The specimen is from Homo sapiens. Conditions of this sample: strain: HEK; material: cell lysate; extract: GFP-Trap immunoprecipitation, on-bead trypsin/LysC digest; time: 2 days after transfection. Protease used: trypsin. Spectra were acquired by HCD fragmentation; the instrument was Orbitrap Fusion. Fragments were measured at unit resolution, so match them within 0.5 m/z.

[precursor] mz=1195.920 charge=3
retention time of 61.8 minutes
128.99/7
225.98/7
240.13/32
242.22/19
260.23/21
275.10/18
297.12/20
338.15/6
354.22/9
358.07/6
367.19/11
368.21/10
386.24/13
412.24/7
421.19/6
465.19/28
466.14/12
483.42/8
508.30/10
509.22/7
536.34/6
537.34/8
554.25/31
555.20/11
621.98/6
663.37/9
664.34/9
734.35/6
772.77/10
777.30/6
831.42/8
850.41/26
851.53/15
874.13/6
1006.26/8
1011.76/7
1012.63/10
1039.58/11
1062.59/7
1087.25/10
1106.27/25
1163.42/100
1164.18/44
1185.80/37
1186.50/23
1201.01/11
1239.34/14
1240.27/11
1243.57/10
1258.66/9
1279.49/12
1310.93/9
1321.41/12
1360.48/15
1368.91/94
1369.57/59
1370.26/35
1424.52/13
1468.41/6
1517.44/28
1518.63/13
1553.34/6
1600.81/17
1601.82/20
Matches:
1. GSLQPAPAQPPGDPAAQASVSN(+0.98)GEDAGGGAGRELVDLK: 35%
Peak identities: {"128.99": "y(1)-H2O", "240.13": "b(3)-H2O", "242.22": "y(2)-H2O or b(5)++", "260.23": "y(2)", "386.24": "b(4)", "465.19": "b(5)-H2O or y(8)++", "483.42": "b(5)", "536.34": "b(6)-H2O", "537.34": "b(6)-NH3", "554.25": "b(6)", "555.20": "b(6) M+1", "621.98": "y(13)++", "772.77": "y(16)++", "850.41": "b(9)", "851.53": "b(9) M+1", "1011.76": "y(32)+++", "1039.58": "y(10)-H2O", "1106.27": "b(24)-H2O++", "1163.42": "b(25)-H2O++", "1185.80": "y(25)++", "1243.57": "y(26)++", "1368.91": "y(29)++", "1468.41": "y(31)++", "1600.81": "y(34)++"}